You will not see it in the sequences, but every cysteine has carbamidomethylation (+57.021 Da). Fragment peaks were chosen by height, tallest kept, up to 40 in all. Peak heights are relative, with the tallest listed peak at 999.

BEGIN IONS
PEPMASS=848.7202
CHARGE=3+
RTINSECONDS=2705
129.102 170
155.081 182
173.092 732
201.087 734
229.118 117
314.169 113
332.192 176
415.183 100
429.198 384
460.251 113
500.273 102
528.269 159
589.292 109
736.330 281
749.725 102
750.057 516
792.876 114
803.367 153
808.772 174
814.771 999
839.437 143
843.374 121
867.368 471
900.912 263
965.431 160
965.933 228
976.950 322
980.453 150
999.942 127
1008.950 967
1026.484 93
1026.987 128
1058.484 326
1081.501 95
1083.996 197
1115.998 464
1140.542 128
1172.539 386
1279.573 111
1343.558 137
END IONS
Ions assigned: [(1008.950, "y(17)++"), (201.087, "b(2)+"), (173.092, "a(2)+"), (867.368, "y(7)+"), (1115.998, "y(19)++"), (1172.539, "y(20)++"), (429.198, "b(4)+"), (1058.484, "y(18)++"), (976.950, "y(17)-CH4SO++"), (736.330, "y(6)+"), (900.912, "y(15)++"), (965.933, "y(16)++ M+1"), (1083.996, "y(19)-CH4SO++"), (332.192, "y(3)+"), (129.102, "y(1)-H2O+"), (965.431, "y(16)++"), (528.269, "b(5)+"), (803.367, "y(7)-CH4SO+"), (980.453, "y(8)+"), (1343.558, "y(11)+"), (1140.542, "y(20)-CH4SO++"), (1026.987, "y(18)-CH4SO++ M+1"), (999.942, "y(17)-H2O++"), (229.118, "internal LD"), (792.876, "y(13)++"), (314.169, "b(3)+"), (460.251, "y(4)+"), (1279.573, "y(11)-CH4SO+"), (589.292, "y(5)+"), (500.273, "a(5)+"), (1081.501, "y(9)+"), (1026.484, "y(18)-CH4SO++")]
Best candidate: AELDVSESELKDM(ox)TIMM(ox)EQGQK
Estimated confidence: 0.90
Close rivals: AELDVSESELKDM(ox)TIM(ox)MEQGQK, 0.05
The peaks do not settle the modification site.
Modified residues: oxidation on M13 and oxidation on M17; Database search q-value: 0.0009; Observed mass: 2543.139 Da

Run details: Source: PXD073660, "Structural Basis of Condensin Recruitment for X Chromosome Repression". Organism(s): Caenorhabditis elegans. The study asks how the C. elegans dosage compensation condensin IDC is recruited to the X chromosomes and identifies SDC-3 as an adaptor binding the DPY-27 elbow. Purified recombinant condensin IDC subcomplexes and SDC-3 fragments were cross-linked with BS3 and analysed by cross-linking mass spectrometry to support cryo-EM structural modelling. Conditions of this sample: treatment: BS3 cross-linking; dose: 0.5 mM BS3; extract: in-gel trypsin digest of cross-linked bands. For digestion, trypsin was used. Recorded on Orbitrap Ascend.